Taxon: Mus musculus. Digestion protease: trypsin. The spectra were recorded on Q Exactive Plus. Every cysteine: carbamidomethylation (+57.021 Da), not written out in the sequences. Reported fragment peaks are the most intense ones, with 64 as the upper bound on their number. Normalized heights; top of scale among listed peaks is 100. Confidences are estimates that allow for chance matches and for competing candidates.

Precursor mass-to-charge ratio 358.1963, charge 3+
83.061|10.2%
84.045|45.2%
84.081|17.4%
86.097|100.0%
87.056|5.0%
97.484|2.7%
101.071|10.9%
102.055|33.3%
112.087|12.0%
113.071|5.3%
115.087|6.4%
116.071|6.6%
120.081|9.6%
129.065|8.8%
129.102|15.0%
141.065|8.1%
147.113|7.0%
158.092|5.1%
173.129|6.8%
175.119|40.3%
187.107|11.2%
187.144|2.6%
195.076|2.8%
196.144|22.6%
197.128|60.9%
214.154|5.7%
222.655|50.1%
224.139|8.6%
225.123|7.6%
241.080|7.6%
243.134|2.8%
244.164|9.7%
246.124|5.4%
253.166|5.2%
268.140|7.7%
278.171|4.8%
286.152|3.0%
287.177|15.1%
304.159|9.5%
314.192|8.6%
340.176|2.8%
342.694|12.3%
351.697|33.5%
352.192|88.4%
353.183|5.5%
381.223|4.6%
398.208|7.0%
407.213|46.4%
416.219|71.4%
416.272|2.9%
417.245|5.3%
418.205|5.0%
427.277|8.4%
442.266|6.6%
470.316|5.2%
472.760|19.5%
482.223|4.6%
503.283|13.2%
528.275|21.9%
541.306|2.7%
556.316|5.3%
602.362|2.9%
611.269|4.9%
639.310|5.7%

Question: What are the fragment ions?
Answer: y1 175.119, y3++ 222.655, y4++ 287.177, y5++ 351.697, y6++ 416.219, y7++ 472.760, y1-NH3 158.092, y2-NH3 314.192, y3-NH3 427.277, y4-NH3 556.316, y4-H2O++ 278.171, y5-H2O++ 342.694, y6-H2O++ 407.213, b2-H2O 224.139, b2-NH3 225.123, b3-H2O 353.183, b4-H2O 482.223, b5-H2O 611.269, a1 101.071, a2 214.154, precursor-H2O+++ 352.192, int(LE) 243.134, int(EELR) 528.275, imm(E-H2O) 84.045, imm(L/I) 86.097, imm(E) 102.055, imm(R-NH3) 112.087

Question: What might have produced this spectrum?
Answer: QLEEELRR
Confidence in the match: almost certain, 99%